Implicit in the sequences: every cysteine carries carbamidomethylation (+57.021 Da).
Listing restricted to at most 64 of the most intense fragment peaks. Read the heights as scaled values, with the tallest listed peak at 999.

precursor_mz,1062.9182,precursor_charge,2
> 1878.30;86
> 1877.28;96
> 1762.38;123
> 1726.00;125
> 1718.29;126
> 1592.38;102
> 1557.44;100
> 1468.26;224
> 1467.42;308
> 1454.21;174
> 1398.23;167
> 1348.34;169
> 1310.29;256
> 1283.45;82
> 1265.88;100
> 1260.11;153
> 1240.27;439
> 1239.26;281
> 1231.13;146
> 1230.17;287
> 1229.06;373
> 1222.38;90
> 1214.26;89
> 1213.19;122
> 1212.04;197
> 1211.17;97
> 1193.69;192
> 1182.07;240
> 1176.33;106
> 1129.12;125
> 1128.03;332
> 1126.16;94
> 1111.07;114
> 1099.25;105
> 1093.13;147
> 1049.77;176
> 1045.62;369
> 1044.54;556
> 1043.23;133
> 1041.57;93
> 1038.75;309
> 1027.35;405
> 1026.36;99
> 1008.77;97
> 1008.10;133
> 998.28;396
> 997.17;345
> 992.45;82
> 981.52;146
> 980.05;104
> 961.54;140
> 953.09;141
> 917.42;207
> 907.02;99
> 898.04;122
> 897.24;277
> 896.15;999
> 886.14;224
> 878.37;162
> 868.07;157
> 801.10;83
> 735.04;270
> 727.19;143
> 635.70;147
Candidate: SDYDSCSAGNATPYTDGDTK (probable, 90%)
Modified residues: only the fixed ones | Molecular formula: C85H125N23O39S | Error: -0.3 ppm | Matched intensity: 37% | Cleavages seen: 9 of 19 | Precursor neutral mass: 2123.822 Da
Matched peaks:
ion	m/z
y8	896.15
y9	997.17
y11	1182.07
y12	1239.26
y13	1310.29
y15	1557.44
y18++	961.54
b8	886.14
b11	1128.03
b12	1229.06
b17	1762.38
b18	1877.28
b8-H2O	868.07
b11-NH3	1111.07
b12-H2O	1211.17
y8 13C	897.24
b11 13C	1129.12
b12 13C	1230.17
b18 13C	1878.30

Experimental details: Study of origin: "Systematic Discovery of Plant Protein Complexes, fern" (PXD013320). Source species: Ceratopteris richardii. Experimental condition: run type: fraction series; material: frond extract; extract: native extract, size exclusion chromatography. The proteins had been digested by trypsin. MS instrument: Orbitrap Fusion. Fragment masses are of low resolution, good to about 0.5 m/z.